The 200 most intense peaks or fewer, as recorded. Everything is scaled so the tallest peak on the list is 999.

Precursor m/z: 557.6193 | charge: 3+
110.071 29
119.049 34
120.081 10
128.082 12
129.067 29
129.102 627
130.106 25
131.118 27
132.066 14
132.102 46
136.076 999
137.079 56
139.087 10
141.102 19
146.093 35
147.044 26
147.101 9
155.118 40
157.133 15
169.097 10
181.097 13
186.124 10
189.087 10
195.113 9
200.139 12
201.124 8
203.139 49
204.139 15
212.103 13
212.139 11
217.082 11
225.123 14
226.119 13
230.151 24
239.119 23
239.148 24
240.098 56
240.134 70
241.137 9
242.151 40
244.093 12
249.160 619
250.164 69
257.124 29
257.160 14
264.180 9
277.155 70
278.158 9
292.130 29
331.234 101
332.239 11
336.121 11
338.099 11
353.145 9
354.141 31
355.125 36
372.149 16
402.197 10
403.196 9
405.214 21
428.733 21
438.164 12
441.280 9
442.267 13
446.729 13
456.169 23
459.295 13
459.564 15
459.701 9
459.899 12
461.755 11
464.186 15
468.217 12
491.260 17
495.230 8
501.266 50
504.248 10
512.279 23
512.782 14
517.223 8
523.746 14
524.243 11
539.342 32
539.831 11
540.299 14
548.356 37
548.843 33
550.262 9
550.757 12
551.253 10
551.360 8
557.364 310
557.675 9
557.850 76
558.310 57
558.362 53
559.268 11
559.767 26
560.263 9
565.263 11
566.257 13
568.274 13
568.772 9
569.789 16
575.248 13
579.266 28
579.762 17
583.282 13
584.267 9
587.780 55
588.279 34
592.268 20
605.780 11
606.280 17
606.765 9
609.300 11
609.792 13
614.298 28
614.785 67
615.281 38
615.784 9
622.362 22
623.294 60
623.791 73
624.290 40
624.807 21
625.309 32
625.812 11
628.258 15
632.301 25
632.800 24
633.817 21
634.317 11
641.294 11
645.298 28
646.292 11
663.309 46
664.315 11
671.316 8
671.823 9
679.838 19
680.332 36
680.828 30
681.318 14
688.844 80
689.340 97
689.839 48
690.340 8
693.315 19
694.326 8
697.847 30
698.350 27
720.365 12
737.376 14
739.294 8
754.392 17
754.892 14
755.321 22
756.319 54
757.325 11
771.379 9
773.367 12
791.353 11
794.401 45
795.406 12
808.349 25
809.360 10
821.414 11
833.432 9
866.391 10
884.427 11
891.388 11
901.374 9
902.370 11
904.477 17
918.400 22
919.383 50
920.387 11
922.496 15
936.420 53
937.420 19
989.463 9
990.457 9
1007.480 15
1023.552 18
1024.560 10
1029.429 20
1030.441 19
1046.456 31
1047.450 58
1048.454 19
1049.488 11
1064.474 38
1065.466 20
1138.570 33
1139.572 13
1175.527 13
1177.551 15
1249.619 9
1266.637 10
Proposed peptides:
1) YIQQDTKGDYQKAL, 0.99
Molecular formula: C74H115N19O25 | Precursor mass error: +2.9 ppm | Share of listed intensity explained: 44% | Neutral mass: 1669.836 Da | Order not shown by the fragments: none
Marked peaks: y1 = 132.10, Y immonium = 136.08, Y immonium iso1 = 137.08, internal-KG = 186.12, internal-DT-CO = 189.09, internal-KA = 200.14, y2 = 203.14, internal-DT = 217.08, y4++ = 230.15, internal-IQ = 242.15, internal-QD = 244.09, a2 = 249.16, a2 iso1 = 250.16, internal-QQ = 257.12, internal-QK = 257.16, b2 = 277.16, b2 iso1 = 278.16, internal-YQ = 292.13, y3 = 331.23, y3 iso1 = 332.24, internal-GDY = 336.12, internal-QQD = 372.15, internal-DTKG = 402.20, b3 = 405.21, y4-H2O = 441.28, y4-NH3 = 442.27, y4 = 459.30, y8++ = 461.76, internal-YQKA = 491.26, y9++ = 512.28, y9++ iso1 = 512.78, y10++ = 569.79, y5 = 622.36, y11-H2O++ = 624.81, y11-NH3++ = 625.31, y11-NH3++ iso1 = 625.81, y11++ = 633.82, y11++ iso1 = 634.32, y12-H2O++ = 688.84, y12-NH3++ = 689.34, y12-NH3++ iso1 = 689.84, y12-NH3++ iso2 = 690.34, y12++ = 697.85, y12++ iso1 = 698.35, y6-NH3 = 720.37, y6 = 737.38, y13++ = 754.39, y13++ iso1 = 754.89, y7 = 794.40, y7 iso1 = 795.41, y8-H2O = 904.48, y8 = 922.50, y9 = 1023.55, y9 iso1 = 1024.56, b9 = 1049.49, y10 = 1138.57, y10 iso1 = 1139.57, y11-NH3 = 1249.62, y11 = 1266.64

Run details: Sample organism: Homo sapiens. Experimental condition: strain: BT245; material: cells; genotype: H3K27M knockout (mutant H3F3A allele disrupted); health: diffuse midline glioma, H3K27-altered; treatment: untreated; medium: tumour stem medium; extract: HLA class I immunoprecipitation (W6/32). Peptides analyzed as is, no protease digest. Tandem mass spectra were obtained on Orbitrap Exploris 480 by means of HCD fragmentation.